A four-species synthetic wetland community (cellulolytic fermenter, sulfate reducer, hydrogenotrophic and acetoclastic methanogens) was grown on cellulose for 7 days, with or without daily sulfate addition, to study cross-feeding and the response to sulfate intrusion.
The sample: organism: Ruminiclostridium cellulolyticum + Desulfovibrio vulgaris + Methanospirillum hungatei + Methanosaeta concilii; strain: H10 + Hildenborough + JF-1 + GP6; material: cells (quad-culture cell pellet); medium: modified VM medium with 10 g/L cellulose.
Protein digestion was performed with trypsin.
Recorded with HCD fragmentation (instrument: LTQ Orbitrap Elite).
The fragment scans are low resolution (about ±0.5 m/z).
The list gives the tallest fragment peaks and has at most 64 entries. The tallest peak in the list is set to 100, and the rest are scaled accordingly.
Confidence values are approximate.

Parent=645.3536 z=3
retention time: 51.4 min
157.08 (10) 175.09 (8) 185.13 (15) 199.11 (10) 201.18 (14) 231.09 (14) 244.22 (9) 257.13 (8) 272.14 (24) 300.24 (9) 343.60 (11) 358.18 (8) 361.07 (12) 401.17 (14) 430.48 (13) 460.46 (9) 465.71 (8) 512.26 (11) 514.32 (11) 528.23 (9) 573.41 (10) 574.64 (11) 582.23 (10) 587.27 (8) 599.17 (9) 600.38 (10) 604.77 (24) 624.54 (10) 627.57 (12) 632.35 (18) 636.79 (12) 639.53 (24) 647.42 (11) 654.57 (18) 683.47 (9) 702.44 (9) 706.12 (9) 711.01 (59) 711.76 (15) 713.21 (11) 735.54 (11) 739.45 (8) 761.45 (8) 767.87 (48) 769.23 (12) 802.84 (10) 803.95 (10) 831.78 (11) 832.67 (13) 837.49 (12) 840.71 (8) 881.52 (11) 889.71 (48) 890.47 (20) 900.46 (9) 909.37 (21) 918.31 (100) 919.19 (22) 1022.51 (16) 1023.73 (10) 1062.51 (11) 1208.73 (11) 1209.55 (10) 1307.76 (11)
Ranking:
- VGDEIIVSVLDFDKEKK: 0.99
Modifications: none
Precursor mass error: -0.9 ppm
Intensity explained: 47%
Cleavages seen: 9 of 16
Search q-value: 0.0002
Source protein: 4-hydroxy-3-methylbut-2-enyl diphosphate reductase (ispH, B8I2T6)
Taxon: Ruminiclostridium cellulolyticum
Observed mass: 1933.039 Da
Order not shown by the fragments: S8-V9, L10-F12, D13-K17
Matched peaks: 918.31 y16++ | 711.01 y12++ | 767.87 y13++ | 889.71 y15++ | 604.77 y10++ | 639.53 prec-H2O+++ | 272.14 b3 | 654.57 y11++ | 1022.51 y8 | 401.17 b4 | 647.42 y5 | 1208.73 y10 | 514.32 b5 or y4-H2O | 1307.76 y11 | 512.26 y8++ or y13+++ | 1209.55 y10 isotope | 157.08 b2 | 244.22 a3